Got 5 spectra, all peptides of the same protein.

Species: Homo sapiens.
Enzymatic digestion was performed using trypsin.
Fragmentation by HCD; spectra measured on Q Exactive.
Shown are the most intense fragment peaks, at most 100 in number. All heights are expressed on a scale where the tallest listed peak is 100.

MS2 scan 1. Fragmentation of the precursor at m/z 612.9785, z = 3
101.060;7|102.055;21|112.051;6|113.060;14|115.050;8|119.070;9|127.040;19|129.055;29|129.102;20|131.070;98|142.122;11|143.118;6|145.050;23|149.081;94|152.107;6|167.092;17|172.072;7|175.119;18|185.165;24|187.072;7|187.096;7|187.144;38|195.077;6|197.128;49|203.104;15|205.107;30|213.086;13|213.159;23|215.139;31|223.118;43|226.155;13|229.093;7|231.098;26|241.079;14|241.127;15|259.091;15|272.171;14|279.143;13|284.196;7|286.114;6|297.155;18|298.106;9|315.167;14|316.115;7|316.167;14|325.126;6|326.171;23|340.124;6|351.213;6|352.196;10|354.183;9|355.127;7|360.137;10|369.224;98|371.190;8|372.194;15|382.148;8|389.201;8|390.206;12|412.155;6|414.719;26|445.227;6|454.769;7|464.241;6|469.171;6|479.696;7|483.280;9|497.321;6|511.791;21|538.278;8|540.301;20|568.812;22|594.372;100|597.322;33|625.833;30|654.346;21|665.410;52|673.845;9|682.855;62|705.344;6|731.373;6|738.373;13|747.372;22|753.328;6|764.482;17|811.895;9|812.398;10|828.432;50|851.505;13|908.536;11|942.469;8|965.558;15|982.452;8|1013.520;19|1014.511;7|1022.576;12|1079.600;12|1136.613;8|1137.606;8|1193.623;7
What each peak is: 175.12 [y1 +R], 272.17 [y2 +P], 369.22 [y3 +P], 497.32 [y4 +K], 594.37 [y5 +P], 665.41 [y6 +A], 764.48 [y7 +V], 851.51 [y8 +S], 908.54 [y9 +G], 454.77 [y9 2+], 965.56 [y10 +G], 483.28 [y10 2+], 1022.58 [y11 +G], 511.79 [y11 2+], 1079.60 [y12 +G], 540.30 [y12 2+], 1136.61 [y13 +G], 568.81 [y13 2+], 1193.62 [y14 +G], 597.32 [y14 2+], 625.83 [y15 2+ +G], 654.35 [y16 2+ +G], 682.86 [y17 2+ +G], 747.37 [y18 2+ +E], 811.90 [y19 2+ +E], 215.14 [b2 +LT], 351.21 [y3-H2O], 352.20 [y3-NH3], 673.85 [y17-H2O 2+], 738.37 [y18-H2O 2+], 197.13 [b2-H2O], 326.17 [b3-H2O], 187.14 [a2], 115.05 [internal GG], 172.07 [internal GGG], 187.07 [internal EG], 203.10 [internal TE-CO], 213.09 [internal TE-H2O], 226.16 [internal PK], 229.09 [internal GGGG], 231.10 [internal TE], 259.09 [internal EE], 315.17 [internal GSVA], 316.12 [internal EEG], 360.14 [internal TEE], 102.06 [immonium E], 812.40 [y19 2+ 13C], 1137.61 [y13 13C]
Putative peptide: LTEEGGGGGGGGGSVAPKPPR
Probability: 99%

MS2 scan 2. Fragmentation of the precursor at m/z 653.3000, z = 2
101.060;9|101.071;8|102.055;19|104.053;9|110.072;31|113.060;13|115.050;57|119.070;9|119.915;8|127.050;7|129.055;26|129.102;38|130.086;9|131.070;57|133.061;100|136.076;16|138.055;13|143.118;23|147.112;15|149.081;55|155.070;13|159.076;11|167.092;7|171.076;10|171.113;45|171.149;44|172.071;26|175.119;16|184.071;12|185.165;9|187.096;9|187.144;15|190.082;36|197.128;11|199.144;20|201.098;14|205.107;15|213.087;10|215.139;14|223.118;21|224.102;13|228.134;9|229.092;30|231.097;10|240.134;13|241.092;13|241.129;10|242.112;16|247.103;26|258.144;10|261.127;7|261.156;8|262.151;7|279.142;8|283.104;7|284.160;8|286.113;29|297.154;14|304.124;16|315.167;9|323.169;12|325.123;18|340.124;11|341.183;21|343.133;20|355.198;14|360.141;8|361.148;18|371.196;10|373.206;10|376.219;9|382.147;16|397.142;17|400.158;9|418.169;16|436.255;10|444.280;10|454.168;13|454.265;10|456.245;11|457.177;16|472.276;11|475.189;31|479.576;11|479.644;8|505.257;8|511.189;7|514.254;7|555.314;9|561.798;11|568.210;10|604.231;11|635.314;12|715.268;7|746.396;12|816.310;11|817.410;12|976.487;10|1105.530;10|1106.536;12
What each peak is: 133.06 [y2 +GG], 190.08 [y3 +G], 247.10 [y4 +G], 304.12 [y5 +G], 361.15 [y6 +G], 418.17 [y7 +G], 475.19 [y8 +G], 604.23 [y9 +E], 171.11 [b2 +VA], 258.14 [b3 +S], 472.28 [b5 +TL], 115.05 [y2-H2O], 172.07 [y3-H2O], 229.09 [y4-H2O], 715.27 [y10-H2O], 816.31 [y11-H2O], 240.13 [b3-H2O], 341.18 [b4-H2O], 454.27 [b5-H2O], 555.31 [b6-H2O], 143.12 [a2], 444.28 [a5], 360.14 [internal TEE], 373.21 [internal ASTL], 102.06 [immonium E]
Putative peptide: VASTLTEEGGGGGGGG
Probability: 99%

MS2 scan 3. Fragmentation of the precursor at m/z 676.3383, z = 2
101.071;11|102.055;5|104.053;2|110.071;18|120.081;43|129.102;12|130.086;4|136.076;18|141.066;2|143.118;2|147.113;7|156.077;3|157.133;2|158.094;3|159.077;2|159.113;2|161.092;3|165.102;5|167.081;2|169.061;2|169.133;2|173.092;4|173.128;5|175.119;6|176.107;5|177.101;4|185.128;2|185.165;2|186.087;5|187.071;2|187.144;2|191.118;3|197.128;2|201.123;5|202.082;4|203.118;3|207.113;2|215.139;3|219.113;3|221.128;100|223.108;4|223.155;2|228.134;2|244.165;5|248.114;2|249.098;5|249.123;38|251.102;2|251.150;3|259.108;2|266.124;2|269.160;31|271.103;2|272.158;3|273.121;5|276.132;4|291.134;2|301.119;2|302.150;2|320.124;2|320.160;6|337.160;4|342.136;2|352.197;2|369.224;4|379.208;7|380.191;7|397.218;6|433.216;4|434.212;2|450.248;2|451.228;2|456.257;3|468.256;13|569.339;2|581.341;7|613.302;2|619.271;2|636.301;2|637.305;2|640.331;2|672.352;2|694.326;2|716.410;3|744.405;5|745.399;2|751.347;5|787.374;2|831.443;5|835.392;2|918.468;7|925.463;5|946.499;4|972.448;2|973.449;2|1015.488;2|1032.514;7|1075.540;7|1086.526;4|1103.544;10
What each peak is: 269.16 [y2 +HI], 397.22 [y3 +Q], 468.26 [y4 +A], 581.34 [y5 +L], 744.41 [y6 +Y], 831.44 [y7 +S], 918.47 [y8 +S], 1032.51 [y9 +N], 1103.54 [y10 +A], 249.12 [b2 +TF], 320.16 [b3 +A], 251.15 [y2-H2O], 379.21 [y3-H2O], 380.19 [y3-NH3], 450.25 [y4-H2O], 451.23 [y4-NH3], 1015.49 [y9-NH3], 1086.53 [y10-NH3], 302.15 [b3-H2O], 221.13 [a2], 157.13 [internal LA-CO], 185.13 [internal LA], 186.09 [internal AN], 191.12 [internal FA-CO], 202.08 [internal NS], 219.11 [internal FA], 223.11 [internal SY-CO], 251.10 [internal SY], 266.12 [internal QH], 273.12 [internal ANS], 337.16 [internal AQH], 101.07 [immonium Q], 110.07 [immonium H], 120.08 [immonium F], 136.08 [immonium Y]
Putative peptide: TFANSSYLAQHI
Probability: 99%

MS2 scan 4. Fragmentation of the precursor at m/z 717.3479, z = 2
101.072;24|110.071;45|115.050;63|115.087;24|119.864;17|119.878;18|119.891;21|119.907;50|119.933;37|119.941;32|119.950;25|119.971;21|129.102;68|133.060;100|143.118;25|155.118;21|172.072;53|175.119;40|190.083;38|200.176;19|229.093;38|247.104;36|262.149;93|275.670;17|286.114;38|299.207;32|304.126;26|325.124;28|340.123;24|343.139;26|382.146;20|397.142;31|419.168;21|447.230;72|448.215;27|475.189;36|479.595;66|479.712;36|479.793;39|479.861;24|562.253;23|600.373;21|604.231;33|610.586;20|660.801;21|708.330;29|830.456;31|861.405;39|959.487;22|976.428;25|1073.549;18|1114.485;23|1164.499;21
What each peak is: 133.06 [y2 +GG], 190.08 [y3 +G], 247.10 [y4 +G], 304.13 [y5 +G], 475.19 [y8 +GGG], 604.23 [y9 +E], 299.21 [b3 +KVA], 600.37 [b6 +STL], 830.46 [b8 +TE], 959.49 [b9 +E], 1073.55 [b11 +GG], 115.05 [y2-H2O], 172.07 [y3-H2O], 229.09 [y4-H2O], 200.18 [a2], 708.33 [precursor-H2O 2+]
Putative peptide: KVASTLTEEGGGGGGGG
Probability: 99%

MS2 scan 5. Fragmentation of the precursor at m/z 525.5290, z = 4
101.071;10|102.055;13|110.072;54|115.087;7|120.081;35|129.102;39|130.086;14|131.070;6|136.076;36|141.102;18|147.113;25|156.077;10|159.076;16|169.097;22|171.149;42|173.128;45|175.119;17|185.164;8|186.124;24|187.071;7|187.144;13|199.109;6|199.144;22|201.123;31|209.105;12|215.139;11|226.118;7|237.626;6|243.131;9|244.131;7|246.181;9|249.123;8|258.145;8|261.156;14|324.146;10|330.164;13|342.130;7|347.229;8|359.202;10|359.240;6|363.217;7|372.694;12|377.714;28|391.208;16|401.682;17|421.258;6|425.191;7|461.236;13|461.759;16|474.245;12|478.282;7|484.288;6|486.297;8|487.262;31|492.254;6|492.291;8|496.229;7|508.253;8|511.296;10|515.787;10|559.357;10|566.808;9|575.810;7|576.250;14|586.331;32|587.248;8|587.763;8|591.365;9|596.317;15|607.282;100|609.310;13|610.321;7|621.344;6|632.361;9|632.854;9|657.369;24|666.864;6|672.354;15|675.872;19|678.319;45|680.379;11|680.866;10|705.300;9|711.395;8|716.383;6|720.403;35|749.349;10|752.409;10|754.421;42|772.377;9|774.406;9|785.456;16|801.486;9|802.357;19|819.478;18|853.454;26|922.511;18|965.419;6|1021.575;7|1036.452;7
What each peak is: 147.11 [y1 +K], 246.18 [y2 +V], 347.23 [y3 +T], 484.29 [y4 +H], 785.46 [y7 +LST], 922.51 [y8 +H], 461.76 [y8 2+], 1021.58 [y9 +V], 511.30 [y9 2+], 575.81 [y10 2+ +E], 632.36 [y11 2+ +L], 675.87 [y12 2+ +S], 711.40 [y13 2+ +A], 391.21 [b3 +RAY], 492.25 [b4 +T], 607.28 [b5 +D], 678.32 [b6 +A], 749.35 [b7 +A], 129.10 [y1-H2O], 130.09 [y1-NH3], 566.81 [y10-H2O 2+], 666.86 [y12-H2O 2+], 474.25 [b4-H2O], 237.63 [b4-H2O 2+], 363.22 [a3], 330.16 [internal SLE], 102.06 [immonium E], 110.07 [immonium H], 136.08 [immonium Y]
Putative peptide: RAYTDAASLEVHLSTHTVK
Probability: 99%

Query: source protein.
Zinc finger protein 384 (ZNF384, Q8TF68).

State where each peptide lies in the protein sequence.
KVASTLTEEGGGGGGGG (167-183), VASTLTEEGGGGGGGG (168-183), LTEEGGGGGGGGGSVAPKPPR (172-192), TFANSSYLAQHI (264-275), RAYTDAASLEVHLSTHTVK (410-428).

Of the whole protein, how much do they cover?
The sequence coverage is 57 of 577 residues, equal to 10%.